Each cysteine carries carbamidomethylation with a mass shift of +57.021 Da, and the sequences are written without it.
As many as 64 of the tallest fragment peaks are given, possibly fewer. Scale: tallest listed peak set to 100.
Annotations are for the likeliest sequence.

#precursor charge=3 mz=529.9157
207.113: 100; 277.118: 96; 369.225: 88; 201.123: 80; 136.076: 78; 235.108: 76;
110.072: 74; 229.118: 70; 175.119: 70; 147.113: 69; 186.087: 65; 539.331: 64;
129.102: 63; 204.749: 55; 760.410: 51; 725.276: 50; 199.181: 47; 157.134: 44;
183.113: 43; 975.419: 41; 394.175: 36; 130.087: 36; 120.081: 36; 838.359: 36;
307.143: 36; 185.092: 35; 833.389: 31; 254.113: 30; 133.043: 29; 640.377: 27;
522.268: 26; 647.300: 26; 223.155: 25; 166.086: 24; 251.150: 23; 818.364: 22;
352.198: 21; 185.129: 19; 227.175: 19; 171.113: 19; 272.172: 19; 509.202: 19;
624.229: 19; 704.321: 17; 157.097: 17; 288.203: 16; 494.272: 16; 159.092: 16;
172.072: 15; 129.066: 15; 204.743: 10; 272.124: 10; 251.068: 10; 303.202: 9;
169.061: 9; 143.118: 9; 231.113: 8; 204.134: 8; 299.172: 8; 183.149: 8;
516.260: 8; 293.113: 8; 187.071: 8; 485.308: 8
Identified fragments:
147.113 y1
307.143 y2
394.175 y3
509.202 y4
624.229 y5
725.276 y6
838.359 y7
975.419 y8
229.118 b2
129.102 y1-18
130.087 y1-17
201.123 a2
254.113 internal PSS-18
272.124 internal PSS
352.198 internal HLT
522.268 internal PSSLH
110.072 imm H
133.043 imm C(cam)
ID: IDPSSLHLTDDSCK [high]
Modified residues: only the fixed ones
Calculated mass: 1586.7246 Da
Share of listed intensity explained: 34%
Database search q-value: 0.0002
Measured neutral mass: 1586.725 Da
Order taken from the database: I1-D2, P3-L6

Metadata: The enzyme used for digestion was trypsin. MS used: Q Exactive.